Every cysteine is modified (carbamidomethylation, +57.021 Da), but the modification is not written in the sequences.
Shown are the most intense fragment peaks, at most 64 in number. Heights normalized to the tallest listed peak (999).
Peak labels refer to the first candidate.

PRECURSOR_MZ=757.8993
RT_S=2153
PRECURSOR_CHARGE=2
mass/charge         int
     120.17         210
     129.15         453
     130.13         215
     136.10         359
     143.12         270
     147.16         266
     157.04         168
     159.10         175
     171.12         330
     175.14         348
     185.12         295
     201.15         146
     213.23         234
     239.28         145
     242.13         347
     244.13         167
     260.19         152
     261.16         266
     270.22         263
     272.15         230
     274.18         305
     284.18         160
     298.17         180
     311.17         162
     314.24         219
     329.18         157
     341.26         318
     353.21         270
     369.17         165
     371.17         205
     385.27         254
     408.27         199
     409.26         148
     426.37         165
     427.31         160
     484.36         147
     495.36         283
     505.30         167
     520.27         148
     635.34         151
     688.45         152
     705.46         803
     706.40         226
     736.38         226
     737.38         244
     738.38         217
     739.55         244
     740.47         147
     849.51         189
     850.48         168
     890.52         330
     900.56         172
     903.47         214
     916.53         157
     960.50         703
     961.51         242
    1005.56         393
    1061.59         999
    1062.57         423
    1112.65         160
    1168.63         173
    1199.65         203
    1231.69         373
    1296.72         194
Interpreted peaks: 175.14: y1 +R, 505.30: y4 +SNE, 903.47: y8, 960.50: y9 +G, 1061.59: y10 +T, 1231.69: y12 +GI, 171.12: b2 +VA, 284.18: b3 +L, 341.26: b4 +G, 143.12: a2, 426.37: a5, 961.51: y9 isotope, 1062.57: y10 isotope
Possible identities: {"VALGITGGNNLSNER": "99%"}
Molecular formula: C62H107N21O23; Monoisotopic mass: 1513.7849 Da; Mass error: -0.5 ppm; Intensity explained: 29%; Backbone bonds with an ion: 8 of 14; From protein: SGNH hydrolase-type esterase domain-containing protein (A0A913WXE0); Organism: Exaiptasia diaphana; Stretches of unproven order: V1-A2, G8-L11, S12-E14

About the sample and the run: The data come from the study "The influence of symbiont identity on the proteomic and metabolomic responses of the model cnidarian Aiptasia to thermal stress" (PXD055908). Sample source (organism): Exaiptasia diaphana. Digestion enzyme: trypsin. Recorded with HCD fragmentation (instrument: Orbitrap Fusion Lumos). The fragment scans are low resolution (about ±0.5 m/z).